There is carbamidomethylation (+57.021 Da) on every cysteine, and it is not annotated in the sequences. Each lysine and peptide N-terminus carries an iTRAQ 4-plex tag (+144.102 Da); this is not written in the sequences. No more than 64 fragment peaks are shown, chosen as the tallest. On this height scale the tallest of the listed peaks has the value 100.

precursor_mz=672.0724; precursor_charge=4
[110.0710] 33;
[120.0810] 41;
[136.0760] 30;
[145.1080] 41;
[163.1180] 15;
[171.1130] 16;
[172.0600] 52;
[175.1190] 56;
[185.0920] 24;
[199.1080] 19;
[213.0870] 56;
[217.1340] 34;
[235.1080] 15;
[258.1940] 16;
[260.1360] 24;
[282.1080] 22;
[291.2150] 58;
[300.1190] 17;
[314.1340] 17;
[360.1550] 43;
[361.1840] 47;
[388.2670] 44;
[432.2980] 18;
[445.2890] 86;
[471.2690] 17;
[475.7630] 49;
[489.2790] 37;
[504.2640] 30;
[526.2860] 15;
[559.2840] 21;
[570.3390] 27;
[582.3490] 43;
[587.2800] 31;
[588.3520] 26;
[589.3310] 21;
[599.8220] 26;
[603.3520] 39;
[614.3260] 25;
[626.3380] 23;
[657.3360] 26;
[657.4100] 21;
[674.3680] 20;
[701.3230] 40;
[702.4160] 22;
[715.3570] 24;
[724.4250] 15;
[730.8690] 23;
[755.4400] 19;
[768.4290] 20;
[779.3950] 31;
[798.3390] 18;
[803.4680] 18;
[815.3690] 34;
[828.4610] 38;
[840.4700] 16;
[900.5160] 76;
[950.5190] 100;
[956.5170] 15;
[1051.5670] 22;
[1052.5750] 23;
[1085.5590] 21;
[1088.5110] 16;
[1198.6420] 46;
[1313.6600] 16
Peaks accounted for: [(950.5190, "y6"), (175.1190, "y1"), (475.7630, "y6++"), (361.1840, "b2"), (1198.6420, "y8"), (360.1550, "int PFD"), (145.1080, "intact tag"), (120.0810, "immonium F"), (701.3230, "b5"), (815.3690, "b6"), (779.3950, "y11++"), (587.2800, "b4"), (136.0760, "immonium Y"), (599.8220, "y8++"), (657.3360, "y9++"), (260.1360, "b1"), (1052.5750, "y7 M+1"), (730.8690, "y10++"), (1051.5670, "y7"), (559.2840, "a4"), (798.3390, "b6-NH3"), (314.1340, "int PDT"), (1313.6600, "y9"), (526.2860, "y7++"), (724.4250, "y4")]
Rank 1: DTPENNPDTPFDFTPENYKR 99%
Mods: only the fixed ones | Calculated monoisotopic mass: 2684.2598 Da | Precursor error: +0.3 ppm | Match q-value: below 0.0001 | Organism: Mus musculus | Observed mass: 2684.260 Da | Stretches of unproven order: P3-E4, P7-T9, P15-E16, N17-K19

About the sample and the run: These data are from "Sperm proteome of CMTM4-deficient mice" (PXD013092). This one is from Mus musculus. Sample conditions: material: sperm; itraq mix: Cmtm4 knockout and wild type. The proteins had been digested by trypsin. Analysis was carried out on Q Exactive.